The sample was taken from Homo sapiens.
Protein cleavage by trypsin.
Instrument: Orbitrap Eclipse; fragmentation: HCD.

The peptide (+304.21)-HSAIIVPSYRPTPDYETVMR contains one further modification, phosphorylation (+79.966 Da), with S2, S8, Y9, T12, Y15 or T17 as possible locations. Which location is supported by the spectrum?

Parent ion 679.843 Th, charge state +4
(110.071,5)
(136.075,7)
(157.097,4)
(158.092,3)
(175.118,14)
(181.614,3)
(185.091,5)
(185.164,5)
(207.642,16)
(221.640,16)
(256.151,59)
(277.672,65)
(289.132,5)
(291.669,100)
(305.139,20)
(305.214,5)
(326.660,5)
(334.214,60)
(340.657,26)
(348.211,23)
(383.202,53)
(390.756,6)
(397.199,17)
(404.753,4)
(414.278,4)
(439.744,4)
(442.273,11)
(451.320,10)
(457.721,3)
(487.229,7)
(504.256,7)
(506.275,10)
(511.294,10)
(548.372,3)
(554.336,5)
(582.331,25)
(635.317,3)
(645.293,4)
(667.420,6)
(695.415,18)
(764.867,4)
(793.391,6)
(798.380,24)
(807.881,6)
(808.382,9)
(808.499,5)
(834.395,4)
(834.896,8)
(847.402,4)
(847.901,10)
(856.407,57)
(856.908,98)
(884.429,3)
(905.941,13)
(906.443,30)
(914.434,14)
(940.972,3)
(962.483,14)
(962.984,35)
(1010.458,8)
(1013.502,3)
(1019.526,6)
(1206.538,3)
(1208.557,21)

It is on S2, making the peptide (+304.21)-HS(+79.97)AIIVPSYRPTPDYETVMR. Evidence: b(2)(2+) at 305.139, b(3)(2+) at 340.657 and y(14)(2+) at 856.407. Fits S2. Does not fit S8. Localization to S2 is in line with b(2)(2+) at 305.139, b(3)(2+) at 340.657 and y(14)(2+) at 856.407; localization to Y9 is not. A modification at S2 accounts for b(3)(2+) at 340.657, y(14)(2+) at 856.407 and y(10) at 1208.557, whereas one at T12 does not.

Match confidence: secure, 99%
Identified fragments: 110.071 Imm-H | 136.075 Imm-Y | 157.097 PS-CO internal | 158.092 y(1)-NH3 | 175.118 y(1) | 185.091 PS internal | 221.640 b(1)(2+) | 256.151 b(2)-H3PO4(2+) | 289.132 y(2)-NH3 | 291.669 b(3)-H3PO4(2+) | 305.139 b(2)(2+) | 305.214 intact tag | 340.657 b(3)(2+) | 348.211 b(4)-H3PO4(2+) | 397.199 b(4)(2+) | 404.753 b(5)-H3PO4(2+) | 414.278 a(1) | 442.273 b(1) | 504.256 PSYR internal | 506.275 y(4) | 511.294 b(2)-H3PO4 | 582.331 b(3)-H3PO4 | 635.317 y(5) | 695.415 b(4)-H3PO4 | 793.391 b(4) | 798.380 y(6) | 807.881 y(13)(2+) | 808.382 y(13)(2+) iso1 | 808.499 b(5)-H3PO4 | 847.402 y(14)-H2O(2+) | 847.901 y(14)-NH3(2+) | 856.407 y(14)(2+) | 856.908 y(14)(2+) iso1 | 905.941 y(15)(2+) | 962.483 y(16)(2+) | 1010.458 y(8) | 1208.557 y(10)